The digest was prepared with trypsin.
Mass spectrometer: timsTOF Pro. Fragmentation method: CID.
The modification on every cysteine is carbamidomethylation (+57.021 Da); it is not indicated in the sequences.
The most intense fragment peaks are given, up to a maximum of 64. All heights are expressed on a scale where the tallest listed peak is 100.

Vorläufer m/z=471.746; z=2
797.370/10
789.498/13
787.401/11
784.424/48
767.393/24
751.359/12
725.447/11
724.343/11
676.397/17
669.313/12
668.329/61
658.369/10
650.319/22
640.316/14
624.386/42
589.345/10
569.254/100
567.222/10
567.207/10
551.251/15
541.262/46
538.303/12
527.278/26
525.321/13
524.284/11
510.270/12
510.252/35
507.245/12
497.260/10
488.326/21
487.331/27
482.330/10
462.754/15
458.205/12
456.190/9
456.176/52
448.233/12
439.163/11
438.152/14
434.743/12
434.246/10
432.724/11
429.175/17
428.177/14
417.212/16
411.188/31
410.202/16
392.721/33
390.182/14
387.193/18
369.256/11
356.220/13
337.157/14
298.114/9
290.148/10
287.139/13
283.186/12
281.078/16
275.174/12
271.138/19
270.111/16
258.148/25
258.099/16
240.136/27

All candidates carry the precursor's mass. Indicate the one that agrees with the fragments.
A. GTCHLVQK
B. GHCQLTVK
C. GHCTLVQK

(A)

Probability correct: 0.99
Ions assigned:
- y2, 275.174
- y4, 487.331
- y5, 624.386
- y6, 784.424
- y6^2, 392.721
- b4, 456.176
- b5, 569.254
- b6, 668.329
- y2-17, 258.148
- y6-17, 767.393
- b4-18, 438.152
- b5-18, 551.251
- b6-18, 650.319
- b7-17^2, 390.182
- a4, 428.177
- a5, 541.262
- precursor-18^2, 462.754
- int(CHL), 411.188
- int(CHLV), 510.252